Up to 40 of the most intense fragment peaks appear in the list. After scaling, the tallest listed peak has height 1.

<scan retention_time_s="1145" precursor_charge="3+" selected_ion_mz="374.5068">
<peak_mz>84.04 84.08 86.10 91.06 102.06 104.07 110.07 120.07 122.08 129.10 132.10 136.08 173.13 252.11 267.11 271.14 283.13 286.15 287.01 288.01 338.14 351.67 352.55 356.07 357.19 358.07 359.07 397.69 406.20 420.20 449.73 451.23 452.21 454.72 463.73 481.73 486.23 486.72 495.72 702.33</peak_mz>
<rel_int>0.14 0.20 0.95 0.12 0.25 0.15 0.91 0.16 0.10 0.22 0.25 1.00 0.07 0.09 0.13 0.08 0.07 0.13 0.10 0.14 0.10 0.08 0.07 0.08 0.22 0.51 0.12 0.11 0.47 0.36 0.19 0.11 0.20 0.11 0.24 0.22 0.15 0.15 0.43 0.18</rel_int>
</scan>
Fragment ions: 84.04 (imm E-H2O); 86.10 (imm L/I); 102.06 (y1-H2O); 110.07 (imm H); 120.07 (y1); 136.08 (imm Y); 252.11 (internal-HN); 267.11 (b2); 283.13 (y2); 338.14 (b3); 351.67 (b6^2); 420.20 (b7^2); 451.23 (b4); 702.33 (b6)
Interpretation: HEALHNHYT
Posterior probability: 90%
Also possible: n/a
Modifications: none
Chemical formula: C49H68N16O15
Calculated monoisotopic mass: 1120.5050 Da
Order not shown by the fragments: H1-E2, H5-N6

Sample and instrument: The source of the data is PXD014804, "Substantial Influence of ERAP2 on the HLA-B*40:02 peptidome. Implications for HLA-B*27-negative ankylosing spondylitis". In terms of species, the sample is from Homo sapiens. Experimental condition: strain: HMy2.C1R transfected with HLA-B*40:02; material: B lymphoblastoid cells; extract: HLA class I-bound peptides (W6/32 immunoaffinity, acid elution). Data were acquired on peptides that had not been treated with a protease. Fragmentation was carried out by HCD, with Q Exactive as the instrument.